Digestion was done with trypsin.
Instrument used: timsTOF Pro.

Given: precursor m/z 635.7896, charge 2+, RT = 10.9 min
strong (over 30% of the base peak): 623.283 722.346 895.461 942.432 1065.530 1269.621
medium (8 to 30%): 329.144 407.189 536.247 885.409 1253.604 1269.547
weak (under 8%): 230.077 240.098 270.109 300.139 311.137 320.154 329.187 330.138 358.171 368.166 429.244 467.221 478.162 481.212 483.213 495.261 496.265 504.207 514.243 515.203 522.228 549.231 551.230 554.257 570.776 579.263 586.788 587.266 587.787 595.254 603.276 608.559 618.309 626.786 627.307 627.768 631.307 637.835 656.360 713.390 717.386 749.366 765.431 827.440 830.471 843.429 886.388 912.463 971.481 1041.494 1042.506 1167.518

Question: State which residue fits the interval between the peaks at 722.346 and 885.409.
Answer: Delta = 163.063; match: tyrosine (Y) (residue mass 163.063).

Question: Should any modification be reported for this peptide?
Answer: No.

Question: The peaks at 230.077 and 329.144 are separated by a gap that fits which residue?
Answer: Subtraction gives 99.067, which matches the residue mass of valine (V) (99.068).

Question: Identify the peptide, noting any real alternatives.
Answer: NDVGYVSGMSNK
Match probability: 0.99

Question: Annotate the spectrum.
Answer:
  536.247 y5
  623.283 y6
  722.346 y7
  885.409 y8
  942.432 y9
  1041.494 y10
  230.077 b2
  329.144 b3
  549.231 b5
  311.137 b3-H2O
  626.786 p-H2O++
  407.189 int. GYVS
  1042.506 y10 13C

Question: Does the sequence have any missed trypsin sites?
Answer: Missed sites: 0.

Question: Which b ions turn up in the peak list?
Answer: b2, b3 and b5.